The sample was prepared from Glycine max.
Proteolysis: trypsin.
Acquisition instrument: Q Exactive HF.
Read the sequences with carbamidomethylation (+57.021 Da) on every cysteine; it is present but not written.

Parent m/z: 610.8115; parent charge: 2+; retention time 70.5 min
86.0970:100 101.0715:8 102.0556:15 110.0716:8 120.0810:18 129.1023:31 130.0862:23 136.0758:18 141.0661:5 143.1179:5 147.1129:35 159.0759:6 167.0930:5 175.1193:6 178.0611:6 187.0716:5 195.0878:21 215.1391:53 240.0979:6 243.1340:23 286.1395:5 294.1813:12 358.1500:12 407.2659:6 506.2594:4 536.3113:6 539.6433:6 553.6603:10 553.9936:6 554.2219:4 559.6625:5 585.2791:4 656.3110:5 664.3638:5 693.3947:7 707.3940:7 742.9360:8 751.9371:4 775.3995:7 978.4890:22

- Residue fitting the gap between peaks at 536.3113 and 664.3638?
  The residue mass of glutamine (Q) is 128.0586, which matches the gap of 128.0525.

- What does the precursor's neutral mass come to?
  The neutral mass is 1219.608 Da, from (m/z − 1.00728) × 2.

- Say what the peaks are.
  147.1129 y1, 294.1813 y2, 407.2659 y3, 536.3113 y4, 664.3638 y5, 978.4890 y8, 243.1340 b2, 129.1023 y1-H2O, 130.0862 y1-NH3, 775.3995 y6-NH3, 215.1391 a2, 159.0759 EG-CO internal, 187.0716 EG internal, 86.0970 Imm-L/I, 101.0715 Imm-Q, 102.0556 Imm-E, 120.0810 Imm-F

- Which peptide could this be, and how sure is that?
  LEGEQQELFK (very strong)

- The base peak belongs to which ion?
  The signal at m/z 86.0970 corresponds to Imm-L/I, namely the immonium ion of leucine or isoleucine.